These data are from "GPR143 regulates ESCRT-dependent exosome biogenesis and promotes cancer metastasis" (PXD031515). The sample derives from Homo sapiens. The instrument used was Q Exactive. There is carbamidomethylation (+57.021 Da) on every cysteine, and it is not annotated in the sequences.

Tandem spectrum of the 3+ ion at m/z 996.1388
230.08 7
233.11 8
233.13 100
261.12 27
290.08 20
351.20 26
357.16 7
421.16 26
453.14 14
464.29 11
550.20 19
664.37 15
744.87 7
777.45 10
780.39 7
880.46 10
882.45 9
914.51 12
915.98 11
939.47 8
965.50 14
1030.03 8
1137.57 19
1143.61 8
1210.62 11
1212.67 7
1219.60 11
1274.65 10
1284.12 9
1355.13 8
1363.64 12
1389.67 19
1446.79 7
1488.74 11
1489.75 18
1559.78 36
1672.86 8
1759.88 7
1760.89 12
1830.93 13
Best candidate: M(+15.99)ICEYSQEVASIAVDMTQHLAEIFGK
Confidence: very high, 99%
PTMs: oxidation on M1
Chemical formula: C129H204N32O43S3
Calculated mass: 2985.3922 Da
Error: +0.8 ppm
Share of listed intensity explained: 86%
Source protein: Importin-8 (IPO8, O15397)
Position in protein: 566-591
Taxon: Homo sapiens
Observed mass: 2985.395 Da
Ions assigned: 233.13 (a2), 261.12 (b2), 290.08 (internal CE), 351.20 (y3), 357.16 (b3-CH4SO), 421.16 (b3), 453.14 (internal CEY), 464.29 (y4), 550.20 (b4), 664.37 (y6), 744.87 (y13^2), 777.45 (y7), 780.39 (y14^2), 914.51 (y8), 915.98 (y17^2), 965.50 (y18^2), 1030.03 (y19^2), 1137.57 (y21^2), 1143.61 (y10), 1274.65 (y11), 1355.13 (y24-NH3^2), 1363.64 (y24^2), 1389.67 (y12), 1488.74 (y13), 1489.75 (y13 isotope), 1559.78 (y14), 1672.86 (y15), 1759.88 (y16), 1760.89 (y16 isotope), 1830.93 (y17)